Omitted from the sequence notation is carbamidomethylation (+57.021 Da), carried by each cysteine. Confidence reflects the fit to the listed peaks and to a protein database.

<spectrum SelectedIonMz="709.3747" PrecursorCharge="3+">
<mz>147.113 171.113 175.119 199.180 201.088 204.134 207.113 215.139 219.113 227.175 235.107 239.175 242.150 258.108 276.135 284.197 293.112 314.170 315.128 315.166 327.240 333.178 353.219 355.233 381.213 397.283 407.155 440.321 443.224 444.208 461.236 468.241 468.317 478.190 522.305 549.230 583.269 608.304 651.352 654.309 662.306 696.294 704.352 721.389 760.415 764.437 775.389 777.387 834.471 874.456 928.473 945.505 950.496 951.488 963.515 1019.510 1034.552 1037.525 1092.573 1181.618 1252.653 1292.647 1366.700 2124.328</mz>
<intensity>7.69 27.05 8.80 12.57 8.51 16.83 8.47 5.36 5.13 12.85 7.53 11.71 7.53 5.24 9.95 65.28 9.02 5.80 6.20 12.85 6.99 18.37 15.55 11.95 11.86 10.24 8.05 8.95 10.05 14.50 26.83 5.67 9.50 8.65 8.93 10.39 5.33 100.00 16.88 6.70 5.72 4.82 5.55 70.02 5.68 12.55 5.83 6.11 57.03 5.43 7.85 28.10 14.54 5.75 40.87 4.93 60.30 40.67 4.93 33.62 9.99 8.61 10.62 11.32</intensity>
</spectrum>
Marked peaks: 147.113 is y1, 204.134 is y2, 333.178 is y3, 461.236 is y4, 608.304 is y5, 721.389 is y6, 834.471 is y7, 963.515 is y8, 1034.552 is y9, 1181.618 is y10, 1252.653 is y11, 1366.700 is y12, 171.113 is b2, 284.197 is b3, 397.283 is b4, 468.317 is b5, 945.505 is b9, 1092.573 is b10, 1292.647 is b12, 315.166 is y3-H2O, 443.224 is y4-H2O, 444.208 is y4-NH3, 928.473 is b9-NH3, 440.321 is a5, 199.180 is internal LL-CO, 201.088 is internal AE, 207.113 is internal AY-CO, 219.113 is internal AF, 227.175 is internal LL, 235.107 is internal AY, 258.108 is internal QE, 276.135 is internal FQ, 293.112 is internal YE, 314.170 is internal AEL, 315.128 is internal ENA, 407.155 is internal YEN, 478.190 is internal AYEN
Match: GLLLAYENAFAELLFQEGK (very strong, 99%)
Modifications: none; Intensity explained: 75%; Backbone bonds with an ion: 16 of 18; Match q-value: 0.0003; Residues whose order the peaks leave open: G1-L2, Y6-E7

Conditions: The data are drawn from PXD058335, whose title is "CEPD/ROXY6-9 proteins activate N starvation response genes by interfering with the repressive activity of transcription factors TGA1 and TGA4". The sample under study is from Arabidopsis thaliana. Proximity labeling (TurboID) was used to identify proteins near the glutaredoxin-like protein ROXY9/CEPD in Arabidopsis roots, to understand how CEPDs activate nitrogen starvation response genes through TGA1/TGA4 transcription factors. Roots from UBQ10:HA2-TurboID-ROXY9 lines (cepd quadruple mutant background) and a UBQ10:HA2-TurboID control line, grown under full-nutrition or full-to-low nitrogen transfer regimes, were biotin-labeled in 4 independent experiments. Sample details: strain: Col-0; material: root; treatment: biotin 150 µM, 1 h; extract: streptavidin pull-down of biotinylated proteins. The protease used was trypsin. The peptides were measured on Q Exactive HF. Charge deconvolution was applied to those fragments whose charge was readable.